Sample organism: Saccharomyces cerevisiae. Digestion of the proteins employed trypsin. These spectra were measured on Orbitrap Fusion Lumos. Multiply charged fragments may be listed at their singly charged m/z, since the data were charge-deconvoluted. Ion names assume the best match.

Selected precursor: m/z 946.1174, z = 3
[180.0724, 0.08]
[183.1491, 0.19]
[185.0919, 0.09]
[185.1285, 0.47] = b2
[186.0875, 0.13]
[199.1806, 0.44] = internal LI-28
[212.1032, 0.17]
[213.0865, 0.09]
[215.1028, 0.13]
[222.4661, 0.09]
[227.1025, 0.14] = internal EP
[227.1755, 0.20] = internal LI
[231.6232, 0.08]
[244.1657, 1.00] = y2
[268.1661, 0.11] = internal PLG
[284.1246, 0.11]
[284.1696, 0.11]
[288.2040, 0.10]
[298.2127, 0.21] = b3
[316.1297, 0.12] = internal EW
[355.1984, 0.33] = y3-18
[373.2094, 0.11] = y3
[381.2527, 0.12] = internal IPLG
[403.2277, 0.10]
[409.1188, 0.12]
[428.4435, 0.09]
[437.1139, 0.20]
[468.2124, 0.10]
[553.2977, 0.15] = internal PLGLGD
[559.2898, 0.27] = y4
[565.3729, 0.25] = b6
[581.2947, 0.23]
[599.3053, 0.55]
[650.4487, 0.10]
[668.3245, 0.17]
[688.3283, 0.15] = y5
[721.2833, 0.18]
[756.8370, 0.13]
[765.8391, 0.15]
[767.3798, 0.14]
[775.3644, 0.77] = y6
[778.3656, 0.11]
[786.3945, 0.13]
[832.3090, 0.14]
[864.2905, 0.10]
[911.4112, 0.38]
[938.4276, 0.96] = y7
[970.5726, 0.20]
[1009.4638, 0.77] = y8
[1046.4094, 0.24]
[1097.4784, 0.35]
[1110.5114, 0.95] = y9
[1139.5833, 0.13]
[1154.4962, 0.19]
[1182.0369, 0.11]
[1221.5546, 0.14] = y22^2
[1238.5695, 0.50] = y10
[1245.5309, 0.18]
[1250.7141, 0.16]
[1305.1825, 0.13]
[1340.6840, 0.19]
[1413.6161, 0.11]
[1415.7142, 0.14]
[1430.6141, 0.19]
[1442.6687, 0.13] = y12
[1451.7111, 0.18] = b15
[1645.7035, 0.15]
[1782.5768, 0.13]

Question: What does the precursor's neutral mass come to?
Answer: Using (m/z − 1.00728) × 3, the mass is 2835.330 Da.

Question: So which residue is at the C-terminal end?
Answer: K, lysine.

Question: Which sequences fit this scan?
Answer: ALIPLGLGDDQDADGFQTAYSEWEPK [firm, 99%]

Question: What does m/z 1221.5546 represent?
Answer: m/z 1221.5546 is identified as y22^2, representing the last 22 residues (LGLGDDQDADGFQTAYSEWEPK), charge 2+.